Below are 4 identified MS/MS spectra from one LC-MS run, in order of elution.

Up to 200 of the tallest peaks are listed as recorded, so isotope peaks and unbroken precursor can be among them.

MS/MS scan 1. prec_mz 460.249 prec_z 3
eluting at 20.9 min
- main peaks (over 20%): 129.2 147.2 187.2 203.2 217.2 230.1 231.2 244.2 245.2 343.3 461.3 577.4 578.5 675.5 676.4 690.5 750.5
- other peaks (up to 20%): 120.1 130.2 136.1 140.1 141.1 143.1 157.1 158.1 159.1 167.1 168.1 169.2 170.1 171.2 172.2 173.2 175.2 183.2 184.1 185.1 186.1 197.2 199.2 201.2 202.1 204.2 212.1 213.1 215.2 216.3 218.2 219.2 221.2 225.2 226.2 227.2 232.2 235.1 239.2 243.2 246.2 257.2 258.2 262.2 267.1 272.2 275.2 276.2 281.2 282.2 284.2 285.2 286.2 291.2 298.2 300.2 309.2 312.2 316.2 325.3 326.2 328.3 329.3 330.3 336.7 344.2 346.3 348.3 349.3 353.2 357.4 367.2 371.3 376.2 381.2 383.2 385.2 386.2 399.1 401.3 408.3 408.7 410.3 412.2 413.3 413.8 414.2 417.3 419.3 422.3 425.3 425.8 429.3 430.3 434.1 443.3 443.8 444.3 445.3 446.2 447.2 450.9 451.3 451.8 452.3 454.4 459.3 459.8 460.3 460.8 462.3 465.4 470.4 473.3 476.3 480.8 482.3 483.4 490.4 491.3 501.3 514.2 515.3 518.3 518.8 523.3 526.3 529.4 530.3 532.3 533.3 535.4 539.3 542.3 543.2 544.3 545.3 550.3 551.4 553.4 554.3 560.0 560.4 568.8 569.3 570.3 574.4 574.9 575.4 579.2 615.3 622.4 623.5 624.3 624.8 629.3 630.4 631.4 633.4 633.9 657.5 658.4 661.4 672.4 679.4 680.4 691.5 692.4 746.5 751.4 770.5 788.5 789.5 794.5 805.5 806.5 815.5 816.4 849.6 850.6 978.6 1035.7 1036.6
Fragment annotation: 147.2: y1 | 422.3: y3 | 679.4: y5 | 750.5: y6 | 849.6: y7 | 978.6: y8 | 1035.7: y9 | 518.3: y9++ | 231.2: b2 | 401.3: b4 | 530.3: b5 | 629.3: b6 | 129.2: y1-H2O | 213.1: b2-H2O | 203.2: a2 | 120.1: imm(F) | 680.4: y5 iso1 | 751.4: y6 iso1 | 1036.6: y9 iso1
Best match: TEIGEVAEQFKK
Confidence: 99%
Alternative assignments: none
Mods: none | Chemical formula: C61H99N15O21 | Explained intensity: 16%

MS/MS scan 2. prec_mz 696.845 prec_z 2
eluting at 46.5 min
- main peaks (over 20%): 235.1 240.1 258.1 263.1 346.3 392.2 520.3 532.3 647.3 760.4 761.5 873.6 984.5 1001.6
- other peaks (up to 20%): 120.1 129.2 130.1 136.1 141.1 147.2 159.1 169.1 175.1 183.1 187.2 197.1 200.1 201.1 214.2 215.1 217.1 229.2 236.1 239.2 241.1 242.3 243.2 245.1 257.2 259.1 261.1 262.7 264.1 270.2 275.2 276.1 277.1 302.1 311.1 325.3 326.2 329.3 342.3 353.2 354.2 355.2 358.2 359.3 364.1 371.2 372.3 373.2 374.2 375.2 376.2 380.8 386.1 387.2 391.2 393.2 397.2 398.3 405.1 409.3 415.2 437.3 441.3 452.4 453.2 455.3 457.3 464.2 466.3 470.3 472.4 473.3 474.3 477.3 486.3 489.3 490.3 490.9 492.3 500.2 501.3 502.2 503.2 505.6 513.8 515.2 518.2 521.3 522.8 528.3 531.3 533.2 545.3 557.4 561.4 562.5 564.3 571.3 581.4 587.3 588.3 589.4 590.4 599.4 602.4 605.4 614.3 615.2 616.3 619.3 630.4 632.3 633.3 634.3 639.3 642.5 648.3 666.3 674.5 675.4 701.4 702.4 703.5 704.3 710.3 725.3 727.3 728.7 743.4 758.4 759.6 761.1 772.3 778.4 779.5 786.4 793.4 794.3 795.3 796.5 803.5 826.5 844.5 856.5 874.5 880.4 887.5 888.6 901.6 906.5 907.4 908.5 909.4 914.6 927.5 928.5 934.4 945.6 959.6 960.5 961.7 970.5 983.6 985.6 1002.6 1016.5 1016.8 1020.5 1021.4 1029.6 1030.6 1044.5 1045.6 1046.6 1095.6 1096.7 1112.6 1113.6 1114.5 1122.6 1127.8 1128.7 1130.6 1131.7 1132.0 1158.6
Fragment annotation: 147.2: y1 | 275.2: y2 | 346.3: y3 | 532.3: y4 | 647.3: y5 | 760.4: y6 | 873.6: y7 | 1001.6: y8 | 1130.6: y9 | 263.1: b2 | 392.2: b3 | 520.3: b4 | 633.3: b5 | 129.2: y1-H2O | 257.2: y2-H2O | 983.6: y8-H2O | 984.5: y8-NH3 | 1112.6: y9-H2O | 502.2: b4-H2O | 616.3: b5-NH3 | 235.1: a2 | 120.1: imm(F) | 393.2: b3 iso1 | 521.3: b4 iso1 | 533.2: y4 iso1 | 648.3: y5 iso1 | 874.5: y7 iso1 | 985.6: y8-NH3 iso1 | 1002.6: y8 iso1 | 1131.7: y9 iso1
Best match: DFEQILDWAQK
Confidence: 99%
Alternative assignments: none
Mods: none | Chemical formula: C64H93N15O20 | Explained intensity: 47%

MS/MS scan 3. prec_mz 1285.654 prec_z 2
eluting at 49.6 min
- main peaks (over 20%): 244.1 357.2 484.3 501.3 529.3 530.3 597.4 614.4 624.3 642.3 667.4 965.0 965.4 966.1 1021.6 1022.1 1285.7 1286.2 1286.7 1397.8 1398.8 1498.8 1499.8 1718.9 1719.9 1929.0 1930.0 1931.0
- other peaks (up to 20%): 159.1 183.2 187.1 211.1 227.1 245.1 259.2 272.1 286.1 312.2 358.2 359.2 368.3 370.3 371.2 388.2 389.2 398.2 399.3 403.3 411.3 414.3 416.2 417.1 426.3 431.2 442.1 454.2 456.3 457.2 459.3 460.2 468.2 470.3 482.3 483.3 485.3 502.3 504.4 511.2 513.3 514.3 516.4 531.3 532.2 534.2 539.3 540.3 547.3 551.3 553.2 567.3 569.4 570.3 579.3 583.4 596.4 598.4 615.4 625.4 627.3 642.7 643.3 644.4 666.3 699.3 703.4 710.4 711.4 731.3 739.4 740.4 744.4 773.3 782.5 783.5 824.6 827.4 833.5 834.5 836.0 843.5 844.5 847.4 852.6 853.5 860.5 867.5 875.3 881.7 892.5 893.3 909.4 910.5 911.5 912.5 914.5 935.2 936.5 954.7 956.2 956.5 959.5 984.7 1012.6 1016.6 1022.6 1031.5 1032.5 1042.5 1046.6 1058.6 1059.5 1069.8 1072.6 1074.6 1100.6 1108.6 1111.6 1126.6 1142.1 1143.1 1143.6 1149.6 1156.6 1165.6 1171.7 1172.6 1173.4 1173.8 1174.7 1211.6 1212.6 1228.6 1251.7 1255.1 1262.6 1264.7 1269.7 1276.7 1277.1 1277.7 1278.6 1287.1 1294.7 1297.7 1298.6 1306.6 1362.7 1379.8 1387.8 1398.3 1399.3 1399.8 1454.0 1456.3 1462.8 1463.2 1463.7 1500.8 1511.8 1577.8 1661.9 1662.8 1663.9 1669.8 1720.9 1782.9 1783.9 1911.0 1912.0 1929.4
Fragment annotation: 388.2: y3 | 459.3: y4 | 667.4: y6 | 782.5: y7 | 911.5: y8 | 1058.6: y9 | 1171.7: y10 | 1397.8: y12 | 699.3: y12++ | 1498.8: y13 | 1661.9: y14 | 1718.9: y15 | 1929.0: y17 | 965.0: y17++ | 1021.6: y18++ | 1143.1: y20++ | 529.3: b5 | 642.3: b6 | 739.4: b7 | 852.6: b8 | 909.4: b9 | 1072.6: b10 | 1173.8: b11 | 1212.6: b22++ | 370.3: y3-H2O | 1379.8: y12-H2O | 1911.0: y17-H2O | 511.2: b5-H2O | 624.3: b6-H2O | 834.5: b8-H2O | 501.3: a5 | 614.4: a6 | 824.6: a8 | 1276.7: parent-H2O++ | 159.1: imm(W) | 389.2: y3 iso1 | 625.4: b6-H2O iso1 | 740.4: b7 iso1 | 783.5: y7 iso1 | 853.5: b8 iso1 | 912.5: y8 iso1 | 1172.6: y10 iso1 | 1499.8: y13 iso1 | 1662.8: y14 iso1 | 1719.9: y15 iso1
Best match: LGDGWLPIGYTPELFEDHAAQIK
Confidence: 99%
Alternative assignments: none
Mods: none | Chemical formula: C120H176N28O35 | Explained intensity: 38%

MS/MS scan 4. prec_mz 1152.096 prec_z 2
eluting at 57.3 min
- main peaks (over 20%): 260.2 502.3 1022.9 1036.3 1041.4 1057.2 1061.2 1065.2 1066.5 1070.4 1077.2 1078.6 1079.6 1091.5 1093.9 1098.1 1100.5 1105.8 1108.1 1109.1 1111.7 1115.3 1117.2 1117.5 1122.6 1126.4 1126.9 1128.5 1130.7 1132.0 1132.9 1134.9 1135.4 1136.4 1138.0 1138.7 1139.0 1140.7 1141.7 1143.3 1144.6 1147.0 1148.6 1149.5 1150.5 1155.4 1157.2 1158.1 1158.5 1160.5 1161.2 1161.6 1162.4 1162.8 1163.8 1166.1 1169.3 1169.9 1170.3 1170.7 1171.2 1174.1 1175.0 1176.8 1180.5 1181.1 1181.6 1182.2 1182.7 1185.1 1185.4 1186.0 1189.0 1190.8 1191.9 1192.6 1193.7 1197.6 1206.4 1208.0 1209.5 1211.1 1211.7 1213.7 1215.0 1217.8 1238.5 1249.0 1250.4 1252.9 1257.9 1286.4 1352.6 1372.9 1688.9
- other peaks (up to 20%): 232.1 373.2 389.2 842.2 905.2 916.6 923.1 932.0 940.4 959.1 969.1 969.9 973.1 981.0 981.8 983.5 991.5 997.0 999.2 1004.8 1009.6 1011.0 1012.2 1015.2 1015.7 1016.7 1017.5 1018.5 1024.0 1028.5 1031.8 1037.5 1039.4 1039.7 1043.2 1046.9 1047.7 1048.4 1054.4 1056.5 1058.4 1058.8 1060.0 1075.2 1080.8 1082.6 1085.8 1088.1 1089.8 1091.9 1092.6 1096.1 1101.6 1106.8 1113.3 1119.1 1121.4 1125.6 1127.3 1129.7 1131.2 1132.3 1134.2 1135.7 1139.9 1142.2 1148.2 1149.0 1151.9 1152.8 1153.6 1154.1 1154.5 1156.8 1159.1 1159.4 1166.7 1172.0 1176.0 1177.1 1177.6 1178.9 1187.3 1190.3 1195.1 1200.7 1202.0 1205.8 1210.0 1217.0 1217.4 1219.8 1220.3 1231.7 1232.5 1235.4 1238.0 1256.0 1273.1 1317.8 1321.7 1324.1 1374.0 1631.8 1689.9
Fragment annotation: 389.2: y3 | 916.6: y8 | 1015.7: y9 | 1128.5: y10 | 1372.9: y12 | 1631.8: y15 | 1688.9: y16 | 260.2: b2 | 373.2: b3 | 1028.5: b10 | 232.1: a2 | 502.3: b4 or y4 | 1143.3: parent-H2O++ | 1016.7: y9 iso1 | 1129.7: y10 iso1 | 1374.0: y12 iso1 | 1689.9: y16 iso1
Best match: C(cam)VLELGGSDPFIVLDDAIIEK
Confidence: 90%
Alternative assignments: none
Mods: carbamidomethylation on C1 | Chemical formula: C103H167N23O34S | Explained intensity: 8%

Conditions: The biological source of the sample is Nitrosopumilus maritimus SCM1. Experimental condition: strain: SCM1; material: whole cells; medium: trace metal clean medium with 1 mM ammonia. Proteins were digested with trypsin. Spectra from Orbitrap Fusion. Fragment tolerance: 0.5 m/z.